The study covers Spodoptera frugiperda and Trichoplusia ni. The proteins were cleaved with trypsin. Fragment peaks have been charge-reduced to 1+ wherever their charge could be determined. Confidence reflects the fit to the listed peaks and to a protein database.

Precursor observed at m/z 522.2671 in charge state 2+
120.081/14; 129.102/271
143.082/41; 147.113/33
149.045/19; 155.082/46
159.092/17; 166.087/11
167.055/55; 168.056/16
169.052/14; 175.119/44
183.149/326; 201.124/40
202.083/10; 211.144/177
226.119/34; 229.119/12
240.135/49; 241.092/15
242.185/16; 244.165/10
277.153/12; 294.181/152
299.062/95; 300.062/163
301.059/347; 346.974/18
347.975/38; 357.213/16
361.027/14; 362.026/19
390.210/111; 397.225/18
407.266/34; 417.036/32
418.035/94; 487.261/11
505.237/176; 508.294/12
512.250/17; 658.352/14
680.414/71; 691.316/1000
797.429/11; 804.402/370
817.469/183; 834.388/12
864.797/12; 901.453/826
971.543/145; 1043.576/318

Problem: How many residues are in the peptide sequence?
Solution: 9 amino acid residues.

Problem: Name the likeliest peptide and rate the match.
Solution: AAPLWDSQR - 99%

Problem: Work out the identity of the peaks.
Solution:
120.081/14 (unknown); 129.102/271 (unknown)
143.082/41 (b2); 147.113/33 (unknown)
149.045/19 (unknown); 155.082/46 (unknown)
159.092/17 (imm(W)); 166.087/11 (unknown)
167.055/55 (unknown); 168.056/16 (unknown)
169.052/14 (unknown); 175.119/44 (y1)
183.149/326 (internal PL-CO); 201.124/40 (unknown)
202.083/10 (unknown); 211.144/177 (internal PL)
226.119/34 (unknown); 229.119/12 (unknown)
240.135/49 (b3); 241.092/15 (unknown)
242.185/16 (unknown); 244.165/10 (unknown)
277.153/12 (unknown); 294.181/152 (unknown)
299.062/95 (unknown); 300.062/163 (unknown)
301.059/347 (unknown); 346.974/18 (unknown)
347.975/38 (unknown); 357.213/16 (unknown)
361.027/14 (unknown); 362.026/19 (unknown)
390.210/111 (y3); 397.225/18 (internal PLW)
407.266/34 (unknown); 417.036/32 (unknown)
418.035/94 (unknown); 487.261/11 (unknown)
505.237/176 (y4); 508.294/12 (unknown)
512.250/17 (internal PLWD); 658.352/14 (unknown)
680.414/71 (unknown); 691.316/1000 (y5)
797.429/11 (unknown); 804.402/370 (y6)
817.469/183 (unknown); 834.388/12 (unknown)
864.797/12 (unknown); 901.453/826 (y7)
971.543/145 (unknown); 1043.576/318 (unknown)

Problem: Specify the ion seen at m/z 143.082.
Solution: m/z 143.082 is due to b2, that is, the first 2 residues (AA), charge 1+.